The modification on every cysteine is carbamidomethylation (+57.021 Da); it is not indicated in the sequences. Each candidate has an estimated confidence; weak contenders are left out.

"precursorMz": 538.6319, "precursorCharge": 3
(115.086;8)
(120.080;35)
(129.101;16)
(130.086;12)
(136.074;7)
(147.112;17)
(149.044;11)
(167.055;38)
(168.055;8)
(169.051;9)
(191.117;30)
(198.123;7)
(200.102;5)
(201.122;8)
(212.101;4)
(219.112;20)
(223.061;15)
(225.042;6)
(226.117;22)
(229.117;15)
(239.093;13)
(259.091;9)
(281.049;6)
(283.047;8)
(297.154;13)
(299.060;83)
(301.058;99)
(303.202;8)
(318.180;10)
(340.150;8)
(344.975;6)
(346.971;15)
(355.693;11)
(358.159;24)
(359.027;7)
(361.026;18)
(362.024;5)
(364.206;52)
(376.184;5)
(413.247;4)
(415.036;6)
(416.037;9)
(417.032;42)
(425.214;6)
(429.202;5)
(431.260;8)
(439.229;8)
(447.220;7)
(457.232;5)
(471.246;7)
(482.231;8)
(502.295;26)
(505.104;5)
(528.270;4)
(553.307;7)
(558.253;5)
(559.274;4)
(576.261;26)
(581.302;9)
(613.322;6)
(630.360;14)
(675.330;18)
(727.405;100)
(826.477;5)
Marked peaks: {"y1": 147.11, "y3": 303.20, "y4": 431.26, "y5": 502.30, "y6": 630.36, "y7": 727.41, "y7^2+": 364.21, "y8": 826.48, "b2": 219.11, "b3": 318.18, "b4": 447.22, "b5": 576.26, "b6": 675.33, "y1-H2O": 129.10, "y1-NH3": 130.09, "y4-H2O": 413.25, "y6-NH3": 613.32, "y7-NH3^2+": 355.69, "b5-H2O": 558.25, "a2": 191.12, "internal PQA": 297.15, "internal VEE-H2O": 340.15, "internal VEE": 358.16, "internal FVE": 376.18, "internal PQAQ": 425.21, "internal EEVL": 471.25, "internal PQAQG": 482.23, "internal PQAQGV": 581.30, "Imm-F": 120.08}
Sequence: AFVEEVLVPQAQGVK (99%)
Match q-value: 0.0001
Source protein: Putative 2-oxoglutarate-Fe(II) oxygenase superfamily (NITMOv2_0492, A0A0K2G7K3)
Residues: 45-59
Taxon: Nitrospira moscoviensis
Precursor neutral mass: 1612.874 Da
Residues the ladder does not order: A1-F2, G13-V14

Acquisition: The sample is from Nitrospira moscoviensis. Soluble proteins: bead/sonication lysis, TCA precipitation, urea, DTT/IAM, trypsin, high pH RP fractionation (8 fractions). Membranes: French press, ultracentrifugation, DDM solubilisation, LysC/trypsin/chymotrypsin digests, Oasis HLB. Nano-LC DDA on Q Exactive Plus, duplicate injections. The sample: run type: fraction series; strain: M-1; genome: NZ_CP011801.1; material: cells; medium: NOB mineral salts medium with nitrite; setting: membrane bioreactor, steady state; extract: soluble protein fraction, high pH reversed-phase fractionated; fraction: high pH fraction 4. Protein cleavage by trypsin.